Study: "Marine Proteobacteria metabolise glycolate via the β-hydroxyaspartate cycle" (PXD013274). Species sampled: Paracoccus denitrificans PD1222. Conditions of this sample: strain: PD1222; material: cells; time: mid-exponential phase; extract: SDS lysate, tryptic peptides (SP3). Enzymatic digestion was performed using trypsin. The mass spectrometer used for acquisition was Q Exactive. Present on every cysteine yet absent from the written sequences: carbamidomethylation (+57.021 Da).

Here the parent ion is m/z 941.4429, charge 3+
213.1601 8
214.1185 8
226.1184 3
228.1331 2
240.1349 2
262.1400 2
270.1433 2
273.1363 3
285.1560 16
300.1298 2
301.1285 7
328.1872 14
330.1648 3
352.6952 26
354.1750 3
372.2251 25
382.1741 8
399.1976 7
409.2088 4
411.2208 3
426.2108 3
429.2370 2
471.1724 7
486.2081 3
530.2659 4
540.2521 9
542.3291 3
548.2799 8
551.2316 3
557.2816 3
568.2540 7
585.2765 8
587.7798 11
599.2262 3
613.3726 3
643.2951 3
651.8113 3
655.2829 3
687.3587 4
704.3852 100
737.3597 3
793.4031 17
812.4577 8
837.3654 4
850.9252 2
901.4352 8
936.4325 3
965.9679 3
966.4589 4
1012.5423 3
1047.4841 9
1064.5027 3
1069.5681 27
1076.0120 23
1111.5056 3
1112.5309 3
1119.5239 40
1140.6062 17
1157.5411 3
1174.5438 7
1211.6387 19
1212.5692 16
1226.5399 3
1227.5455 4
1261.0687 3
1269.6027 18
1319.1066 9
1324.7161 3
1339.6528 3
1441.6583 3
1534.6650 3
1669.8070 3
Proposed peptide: GQVNWSGYETDLAVQPEEDPRFER (prob. 0.99)
Mods: none | Chemical formula: C123H180N34O43 | Calculated mass: 2821.2944 Da | From protein: Peptidase S16, lon domain protein (Pden_2370, A1B4L6) | Organism: Paracoccus denitrificans | Stretches of unproven order: G1-Q2, L12-V14, P16-D19, P20-R21, F22-R24
Interpreted peaks:
* 214.12 = int VN
* 226.12 = y3++
* 228.13 = int QV
* 273.14 = int NW-CO
* 285.16 = b3
* 301.13 = int NW
* 330.16 = int TDL
* 352.70 = y5++
* 382.17 = b4-NH3
* 399.20 = b4
* 471.17 = int PEED
* 557.28 = a5
* 568.25 = b5-NH3
* 585.28 = b5
* 587.78 = y9++
* 643.30 = y10-NH3++
* 651.81 = y10++
* 655.28 = b6-NH3
* 687.36 = y5-NH3
* 704.39 = y5
* 793.40 = y13++
* 850.93 = y14++
* 901.44 = y15++
* 965.97 = y16++
* 1047.48 = y17++
* 1076.01 = y18++
* 1119.52 = y19++
* 1157.54 = y9-NH3
* 1174.54 = y9
* 1212.57 = y20++
* 1261.07 = y21-NH3++
* 1269.60 = y21++
* 1319.11 = y22++